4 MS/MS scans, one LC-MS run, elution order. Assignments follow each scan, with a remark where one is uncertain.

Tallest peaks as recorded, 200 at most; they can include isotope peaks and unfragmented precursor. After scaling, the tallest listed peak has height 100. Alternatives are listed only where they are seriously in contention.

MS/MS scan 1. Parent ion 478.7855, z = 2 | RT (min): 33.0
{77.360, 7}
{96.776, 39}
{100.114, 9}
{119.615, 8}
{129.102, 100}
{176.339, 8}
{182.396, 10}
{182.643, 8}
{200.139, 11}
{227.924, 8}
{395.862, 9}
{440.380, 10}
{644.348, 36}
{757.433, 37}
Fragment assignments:
644.35	y6
757.43	y7 +L
200.14	b2 +AK
Sequence: AKLGAVQNR [90%]
PTMs: none
Formula: C40H73N15O12
Order not shown by the fragments: A1-K2, G4-R9

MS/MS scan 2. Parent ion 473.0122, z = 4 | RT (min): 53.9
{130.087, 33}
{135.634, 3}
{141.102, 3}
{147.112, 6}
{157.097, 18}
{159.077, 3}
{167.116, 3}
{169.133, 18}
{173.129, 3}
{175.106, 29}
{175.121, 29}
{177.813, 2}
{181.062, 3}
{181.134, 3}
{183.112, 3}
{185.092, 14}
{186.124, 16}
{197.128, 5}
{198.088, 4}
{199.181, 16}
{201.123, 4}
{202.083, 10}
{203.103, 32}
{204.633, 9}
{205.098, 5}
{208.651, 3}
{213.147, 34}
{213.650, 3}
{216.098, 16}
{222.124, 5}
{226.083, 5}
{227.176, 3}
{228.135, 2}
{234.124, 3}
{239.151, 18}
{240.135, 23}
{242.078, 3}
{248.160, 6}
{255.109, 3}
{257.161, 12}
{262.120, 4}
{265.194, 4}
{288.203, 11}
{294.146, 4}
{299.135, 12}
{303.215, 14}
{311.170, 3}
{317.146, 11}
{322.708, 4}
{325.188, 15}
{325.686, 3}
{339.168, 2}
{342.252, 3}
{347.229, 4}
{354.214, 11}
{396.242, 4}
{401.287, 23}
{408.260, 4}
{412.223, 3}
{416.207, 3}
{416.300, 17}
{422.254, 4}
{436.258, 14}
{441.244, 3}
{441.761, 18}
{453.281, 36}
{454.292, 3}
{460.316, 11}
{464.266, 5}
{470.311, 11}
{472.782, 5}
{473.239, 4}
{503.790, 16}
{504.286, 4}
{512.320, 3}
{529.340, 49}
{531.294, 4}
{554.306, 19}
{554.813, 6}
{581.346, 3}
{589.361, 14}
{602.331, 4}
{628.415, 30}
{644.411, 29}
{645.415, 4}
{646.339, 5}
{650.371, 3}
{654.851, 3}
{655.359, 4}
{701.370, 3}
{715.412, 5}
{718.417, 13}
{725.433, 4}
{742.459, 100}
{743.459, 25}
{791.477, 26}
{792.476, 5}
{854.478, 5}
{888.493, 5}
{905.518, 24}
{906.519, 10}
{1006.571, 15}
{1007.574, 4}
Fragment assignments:
175.12	y1 +R
303.22	y2 +K
416.30	y3 +L
208.65	y3++
265.19	y4++ +I
644.41	y5 +D
322.71	y5++
791.48	y6 +F
396.24	y6++
905.52	y7 +N
1006.57	y8 +T
503.79	y8++
554.31	y9++ +T
654.85	y11++ +SN
257.16	b2 +KQ
354.21	b3 +P
453.28	b4 +V
581.35	b5 +Q
888.49	y7-NH3
602.33	y10-H2O++
646.34	y11-NH3++
239.15	b2-H2O
240.14	b2-NH3
436.26	b4-NH3
650.37	b6-H2O
325.19	QPV internal
412.22	PVQS internal
504.29	y8++ 13C
554.81	y9++ 13C
645.42	y5 13C
792.48	y6 13C
906.52	y7 13C
1007.57	y8 13C
Sequence: KQPVQSNTTNFDILKR [99%]
PTMs: none
Formula: C82H137N25O26
Order not shown by the fragments: K1-Q2, S6-N7
Apparently also in the isolation window: TTNVQLLR, 2+, precursor 472.78. Ions: b2 203.10, y2 288.20, b3 317.15, y3 401.29, y5 628.42, y6 742.46

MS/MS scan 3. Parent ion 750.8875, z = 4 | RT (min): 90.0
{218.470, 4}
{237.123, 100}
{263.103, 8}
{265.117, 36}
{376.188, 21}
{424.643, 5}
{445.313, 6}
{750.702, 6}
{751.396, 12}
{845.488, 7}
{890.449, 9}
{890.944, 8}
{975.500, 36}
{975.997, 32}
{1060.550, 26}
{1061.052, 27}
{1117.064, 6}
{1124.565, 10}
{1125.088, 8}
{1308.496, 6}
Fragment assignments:
445.31	y4
890.45	y16++
975.50	y18++ +AV
1060.55	y20++ +GI
1124.57	y21++ +Q
265.12	b2 +TY
237.12	a2
263.10	DF internal
376.19	LDF internal
890.94	y16++ 13C
976.00	y18++ 13C
1061.05	y20++ 13C
Sequence: TYLDFIQGIAVSNLGHC(+57.02)HEAVTEAVKK [60%]; alternatively something unlisted [40%]

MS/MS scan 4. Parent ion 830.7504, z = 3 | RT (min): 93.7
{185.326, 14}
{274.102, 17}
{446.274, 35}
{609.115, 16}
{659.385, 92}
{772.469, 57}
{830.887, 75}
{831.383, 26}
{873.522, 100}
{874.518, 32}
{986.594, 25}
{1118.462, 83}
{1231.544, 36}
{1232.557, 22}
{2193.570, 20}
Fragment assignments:
446.27	y4
659.39	y6 +NV
772.47	y7 +L
873.52	y8 +T
986.59	y9 +L
1118.46	b9
1231.54	b10 +I
274.10	SGE internal
874.52	y8 13C
1232.56	b10 13C
Sequence: KLDIDC(+57.02)EDEISGELTLNVGTLR [90%]
PTMs: carbamidomethylation on C6
Formula: C104H176N28O40S
Order not shown by the fragments: K1-E9, S11-E13, N17-V18, G19-R22

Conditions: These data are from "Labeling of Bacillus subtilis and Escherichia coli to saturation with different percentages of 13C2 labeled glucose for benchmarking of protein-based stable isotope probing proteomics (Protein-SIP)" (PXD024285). Species in the dataset: Escherichia coli and Bacillus subtilis subsp. subtilis 6051-HGW. Sample details: strain: ATCC 6051; material: cells; medium: Bacillus minimal medium with glucose; treatment: glucose-2-13C labeling; dose: 0% 13C2 glucose (natural abundance). Proteolytic enzyme: trypsin. Instrument: Q Exactive Plus; fragmentation: HCD.